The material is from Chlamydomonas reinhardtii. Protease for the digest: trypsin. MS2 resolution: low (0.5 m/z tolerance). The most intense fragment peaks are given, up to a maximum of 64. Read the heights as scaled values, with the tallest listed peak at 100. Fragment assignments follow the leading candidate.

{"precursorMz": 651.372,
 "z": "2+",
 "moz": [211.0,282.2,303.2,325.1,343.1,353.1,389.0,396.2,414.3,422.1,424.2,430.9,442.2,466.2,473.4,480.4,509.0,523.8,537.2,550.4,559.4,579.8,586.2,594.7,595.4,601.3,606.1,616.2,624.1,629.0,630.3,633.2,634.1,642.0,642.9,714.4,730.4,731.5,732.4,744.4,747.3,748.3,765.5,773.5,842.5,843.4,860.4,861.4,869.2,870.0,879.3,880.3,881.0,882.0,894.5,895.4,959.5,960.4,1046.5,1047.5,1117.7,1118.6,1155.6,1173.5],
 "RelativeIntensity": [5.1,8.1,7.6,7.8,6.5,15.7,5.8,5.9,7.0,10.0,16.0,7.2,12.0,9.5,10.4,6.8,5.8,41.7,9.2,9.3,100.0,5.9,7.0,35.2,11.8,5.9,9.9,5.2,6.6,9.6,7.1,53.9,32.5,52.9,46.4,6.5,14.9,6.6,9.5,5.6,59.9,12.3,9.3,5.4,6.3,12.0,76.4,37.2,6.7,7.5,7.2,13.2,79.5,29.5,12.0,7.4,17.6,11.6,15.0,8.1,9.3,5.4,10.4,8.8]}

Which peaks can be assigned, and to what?
303.2 [y2 +RK], 473.4 [y4 +GL], 633.2 [y5 +C[Carbamidomethyl]], 747.3 [y6 +N], 860.4 [y7 +L], 430.9 [y7^2], 959.5 [y8 +V], 480.4 [y8^2], 1046.5 [y9 +S], 523.8 [y9^2], 1117.7 [y10 +A], 559.4 [y10^2], 594.7 [y11^2 +A], 343.1 [b4], 442.2 [b5 +V], 1155.6 [b11], 616.2 [y5-NH3], 843.4 [y7-NH3], 550.4 [y10-H2O^2], 325.1 [b4-H2O], 424.2 [b5-H2O], 414.3 [a5], 642.0 [precursor-H2O^2], 748.3 [y6 13C], 861.4 [y7 13C], 960.4 [y8 13C], 1047.5 [y9 13C], 1118.6 [y10 13C]

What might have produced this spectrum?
{"LAASVLNC[Carbamidomethyl]GLRK": "near certain, 99%"}

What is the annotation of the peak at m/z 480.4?
That peak, m/z 480.4, is y8^2: the last 8 residues (VLNCGLRK), charge 2+.